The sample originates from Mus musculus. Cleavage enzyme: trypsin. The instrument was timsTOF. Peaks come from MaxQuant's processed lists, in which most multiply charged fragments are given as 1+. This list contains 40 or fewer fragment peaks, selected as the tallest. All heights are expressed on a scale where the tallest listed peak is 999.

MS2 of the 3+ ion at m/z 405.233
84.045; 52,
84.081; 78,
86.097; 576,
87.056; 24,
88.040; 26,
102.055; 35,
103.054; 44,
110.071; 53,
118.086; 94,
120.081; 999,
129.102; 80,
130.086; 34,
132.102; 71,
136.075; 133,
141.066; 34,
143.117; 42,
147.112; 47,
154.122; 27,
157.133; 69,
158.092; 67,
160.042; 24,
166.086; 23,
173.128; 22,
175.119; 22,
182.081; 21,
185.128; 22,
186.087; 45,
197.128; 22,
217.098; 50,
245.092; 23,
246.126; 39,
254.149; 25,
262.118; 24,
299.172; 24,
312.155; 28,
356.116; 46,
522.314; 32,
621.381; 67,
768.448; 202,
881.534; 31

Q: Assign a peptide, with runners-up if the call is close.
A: FNALFVRPHI
Conf.: high

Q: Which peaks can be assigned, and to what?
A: 86.097: imm L/I, 87.056: imm N, 110.071: imm H, 120.081: imm F, 132.102: y1, 157.133: int. AL-CO, 158.092: int. NA-CO, 185.128: int. AL, 186.087: int. NA, 245.092: b2-NH3, 262.118: b2, 299.172: int. NAL, 522.314: y4, 621.381: y5, 768.448: y6, 881.534: y7